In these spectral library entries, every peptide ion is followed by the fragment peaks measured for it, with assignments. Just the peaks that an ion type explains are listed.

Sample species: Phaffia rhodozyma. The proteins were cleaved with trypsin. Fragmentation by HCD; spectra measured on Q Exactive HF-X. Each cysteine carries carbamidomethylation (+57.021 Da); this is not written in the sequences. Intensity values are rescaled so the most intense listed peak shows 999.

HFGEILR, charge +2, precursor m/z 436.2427
-----
110.072; 999 "immonium H"
112.087; 21 "immonium R-NH3"
120.081; 137 "immonium F"
158.093; 49 "y(1)-NH3"
175.119; 225 "y(1)"
227.176; 18 "internal IL"
257.140; 427 "a(2)"
271.176; 44 "y(2)-NH3"
285.134; 286 "b(2)"
288.203; 34 "y(2)"
300.155; 28 "internal GEI"
324.145; 35 "b(3)-H2O"
334.140; 34 "internal FGE"
384.260; 16 "y(3)-NH3"
401.287; 67 "y(3)"
427.237; 48 "parent-H2O²⁺"
447.223; 31 "internal FGEI"
471.198; 29 "b(4)"
530.328; 36 "y(4)"
584.281; 27 "b(5)"
587.351; 587 "y(5)"
734.419; 679 "y(6)"
-----
Reliability: high

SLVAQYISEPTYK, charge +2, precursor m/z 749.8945
-----
129.102; 115 "y(1)-H2O"
136.076; 503 "immonium Y"
147.113; 84 "y(1)"
173.128; 560 "a(2)"
201.123; 999 "b(2)"
282.181; 77 "b(3)-H2O"
299.171; 107 "internal VAQ"
300.191; 470 "b(3)"
310.176; 88 "y(2)"
363.166; 93 "internal AQY"
371.228; 119 "b(4)"
490.265; 80 "y(4)-H2O"
508.277; 749 "y(4)"
555.777; 56 "y(9)-H2O²⁺"
619.310; 56 "y(5)-H2O"
637.322; 98 "y(5)"
724.350; 452 "y(6)"
837.436; 309 "y(7)"
1000.498; 512 "y(8)"
1111.532; 128 "y(9)-NH3"
1128.560; 141 "y(9)"
1199.592; 308 "y(10)"
1298.659; 105 "y(11)"
-----
Reliability: high